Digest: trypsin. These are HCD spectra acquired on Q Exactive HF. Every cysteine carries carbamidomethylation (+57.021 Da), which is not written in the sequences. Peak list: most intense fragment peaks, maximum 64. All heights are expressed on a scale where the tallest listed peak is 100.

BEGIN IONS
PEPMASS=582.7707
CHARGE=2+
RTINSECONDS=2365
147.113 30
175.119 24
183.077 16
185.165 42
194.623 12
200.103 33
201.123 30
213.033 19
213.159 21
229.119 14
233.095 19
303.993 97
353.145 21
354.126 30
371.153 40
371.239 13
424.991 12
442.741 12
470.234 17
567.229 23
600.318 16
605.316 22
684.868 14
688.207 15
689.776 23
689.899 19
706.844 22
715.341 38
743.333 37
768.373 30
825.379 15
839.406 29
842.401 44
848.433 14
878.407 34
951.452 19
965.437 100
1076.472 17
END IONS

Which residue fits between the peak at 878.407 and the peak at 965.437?
The difference is 87.030, which corresponds to serine (S), residue mass 87.032.

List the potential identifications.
{"AQSYDYVYR": "near certain, 99%"}

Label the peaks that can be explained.
175.119 y1, 183.077 b2-17, 200.103 b2, 600.318 y4, 715.341 y5, 878.407 y6, 965.437 y7, 1076.472 y8-17

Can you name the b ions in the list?
b2.

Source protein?
Acetoacetyl-CoA synthetase (AACS, A0A3Q1MCE5), residues 416 to 424.

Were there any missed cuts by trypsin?
Missed sites: 0.

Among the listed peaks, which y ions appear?
y1, y4, y5, y6 and y7.